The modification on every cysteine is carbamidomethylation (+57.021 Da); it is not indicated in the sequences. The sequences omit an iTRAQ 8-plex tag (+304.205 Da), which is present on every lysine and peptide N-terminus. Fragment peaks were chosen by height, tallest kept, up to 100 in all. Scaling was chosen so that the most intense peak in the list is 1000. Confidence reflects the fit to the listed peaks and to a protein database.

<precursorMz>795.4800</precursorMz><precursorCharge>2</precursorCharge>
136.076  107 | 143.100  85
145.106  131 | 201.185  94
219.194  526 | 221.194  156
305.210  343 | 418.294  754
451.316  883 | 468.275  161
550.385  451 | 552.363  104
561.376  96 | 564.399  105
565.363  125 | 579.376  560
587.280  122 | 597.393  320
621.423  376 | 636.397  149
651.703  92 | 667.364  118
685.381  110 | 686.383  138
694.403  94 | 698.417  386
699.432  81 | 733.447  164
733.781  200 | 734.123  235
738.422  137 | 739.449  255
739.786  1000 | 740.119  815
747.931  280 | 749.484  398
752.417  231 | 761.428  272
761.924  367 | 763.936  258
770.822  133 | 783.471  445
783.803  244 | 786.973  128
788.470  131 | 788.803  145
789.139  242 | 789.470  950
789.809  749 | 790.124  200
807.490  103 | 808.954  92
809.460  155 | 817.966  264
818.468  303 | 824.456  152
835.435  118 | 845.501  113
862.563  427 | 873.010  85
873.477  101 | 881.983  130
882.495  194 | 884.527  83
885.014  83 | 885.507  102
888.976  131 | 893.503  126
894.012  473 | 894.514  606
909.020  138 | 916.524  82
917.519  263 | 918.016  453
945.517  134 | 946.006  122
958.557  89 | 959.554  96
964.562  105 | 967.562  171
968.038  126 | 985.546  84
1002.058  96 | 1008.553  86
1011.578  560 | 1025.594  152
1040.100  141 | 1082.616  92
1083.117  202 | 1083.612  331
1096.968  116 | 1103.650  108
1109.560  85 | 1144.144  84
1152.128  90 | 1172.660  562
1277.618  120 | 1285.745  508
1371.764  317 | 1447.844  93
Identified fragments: {"y1 +K": 451.316, "y2 +Q": 579.376, "y3 +D": 694.403, "y4 +L": 807.490, "y6 +AF": 1025.594, "y7 +F": 1172.660, "b1 +I": 418.294, "b2 +F": 565.363, "b3 +A": 636.397, "b4 +F": 783.471, "b6 +LD": 1011.578, "y4-18": 789.470, "y6-17": 1008.553, "precursor-17^2+": 786.973, "whole tag": 305.210}
Peptide: IFAFLDQK, 99%
Elemental formula: C62[13C]14H120N16[15N]2O18
Bond coverage: 7 of 7
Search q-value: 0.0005
Protein's organism: Phaeodactylum tricornutum
Measured neutral mass: 1588.945 Da

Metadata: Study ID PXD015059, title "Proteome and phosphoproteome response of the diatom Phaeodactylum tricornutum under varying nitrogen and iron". This sample is of Phaeodactylum tricornutum origin. Sample details: material: cells. Digestion was done with trypsin. Data acquired on LTQ Orbitrap Velos.